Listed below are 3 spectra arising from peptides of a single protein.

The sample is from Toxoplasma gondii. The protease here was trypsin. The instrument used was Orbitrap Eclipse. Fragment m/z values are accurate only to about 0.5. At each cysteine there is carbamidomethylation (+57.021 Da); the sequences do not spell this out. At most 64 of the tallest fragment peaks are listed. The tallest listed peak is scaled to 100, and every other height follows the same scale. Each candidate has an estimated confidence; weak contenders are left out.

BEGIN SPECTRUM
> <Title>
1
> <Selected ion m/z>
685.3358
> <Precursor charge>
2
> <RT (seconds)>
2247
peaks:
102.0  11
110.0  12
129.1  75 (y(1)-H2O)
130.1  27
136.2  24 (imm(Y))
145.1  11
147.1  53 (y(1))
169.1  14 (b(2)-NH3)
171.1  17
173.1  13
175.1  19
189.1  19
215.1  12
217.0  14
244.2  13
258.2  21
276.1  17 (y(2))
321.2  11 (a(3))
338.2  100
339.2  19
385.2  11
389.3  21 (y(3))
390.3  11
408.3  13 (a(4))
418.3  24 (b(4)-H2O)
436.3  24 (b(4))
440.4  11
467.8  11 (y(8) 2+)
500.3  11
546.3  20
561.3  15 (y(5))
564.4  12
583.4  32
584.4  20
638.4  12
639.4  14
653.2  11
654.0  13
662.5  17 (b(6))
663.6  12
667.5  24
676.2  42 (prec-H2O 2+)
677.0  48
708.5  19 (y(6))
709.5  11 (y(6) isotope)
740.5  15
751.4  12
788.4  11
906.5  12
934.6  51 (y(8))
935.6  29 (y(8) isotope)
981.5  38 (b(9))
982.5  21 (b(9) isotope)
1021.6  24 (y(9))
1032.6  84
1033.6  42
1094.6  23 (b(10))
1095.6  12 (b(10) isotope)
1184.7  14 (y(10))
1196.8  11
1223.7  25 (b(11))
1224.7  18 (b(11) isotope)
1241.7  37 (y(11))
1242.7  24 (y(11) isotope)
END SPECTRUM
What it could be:
1) KGYSPEFGDLEK (very high)

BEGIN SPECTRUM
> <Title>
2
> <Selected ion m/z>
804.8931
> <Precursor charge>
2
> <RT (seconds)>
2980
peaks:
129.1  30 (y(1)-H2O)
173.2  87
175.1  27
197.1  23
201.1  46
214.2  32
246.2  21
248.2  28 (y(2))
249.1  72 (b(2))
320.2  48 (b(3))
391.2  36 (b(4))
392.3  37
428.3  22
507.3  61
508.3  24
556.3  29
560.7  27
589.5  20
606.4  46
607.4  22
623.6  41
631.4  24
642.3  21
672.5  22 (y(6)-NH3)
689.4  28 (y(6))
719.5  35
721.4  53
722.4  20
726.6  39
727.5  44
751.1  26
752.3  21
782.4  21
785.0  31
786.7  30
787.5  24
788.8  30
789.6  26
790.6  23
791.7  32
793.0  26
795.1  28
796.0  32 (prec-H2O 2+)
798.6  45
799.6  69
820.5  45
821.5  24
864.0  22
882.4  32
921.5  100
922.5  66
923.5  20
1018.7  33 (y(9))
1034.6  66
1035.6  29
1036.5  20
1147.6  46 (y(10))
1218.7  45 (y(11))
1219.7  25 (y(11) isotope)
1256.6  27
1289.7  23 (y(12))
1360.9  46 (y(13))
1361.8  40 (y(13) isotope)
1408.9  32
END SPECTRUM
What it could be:
1) TM(ox)AAAETEVEQLATK (very high)

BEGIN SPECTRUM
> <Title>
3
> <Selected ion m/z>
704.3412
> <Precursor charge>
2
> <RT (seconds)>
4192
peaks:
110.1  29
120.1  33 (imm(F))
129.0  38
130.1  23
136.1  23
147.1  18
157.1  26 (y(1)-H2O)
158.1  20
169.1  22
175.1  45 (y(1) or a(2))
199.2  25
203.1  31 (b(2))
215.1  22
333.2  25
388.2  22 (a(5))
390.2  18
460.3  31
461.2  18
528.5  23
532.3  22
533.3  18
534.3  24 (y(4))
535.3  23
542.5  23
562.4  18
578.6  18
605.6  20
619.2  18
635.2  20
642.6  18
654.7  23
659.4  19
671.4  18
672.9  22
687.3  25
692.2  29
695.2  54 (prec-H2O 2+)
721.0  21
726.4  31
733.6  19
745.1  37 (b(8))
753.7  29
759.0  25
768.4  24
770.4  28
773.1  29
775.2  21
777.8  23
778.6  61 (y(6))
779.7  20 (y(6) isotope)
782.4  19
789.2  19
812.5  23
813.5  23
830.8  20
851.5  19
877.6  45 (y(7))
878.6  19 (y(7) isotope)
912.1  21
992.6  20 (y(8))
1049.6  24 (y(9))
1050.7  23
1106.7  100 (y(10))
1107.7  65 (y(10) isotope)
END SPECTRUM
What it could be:
1) SDVGGDVDEFVLR (very high)

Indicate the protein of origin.
Myosin heavy chain, putative (TGME49_208370, S8FC47).

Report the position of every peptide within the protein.
SDVGGDVDEFVLR (134-146), TMAAAETEVEQLATK (612-626), KGYSPEFGDLEK (1040-1051).

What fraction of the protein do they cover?
4%, that is 40 of 1124 residues.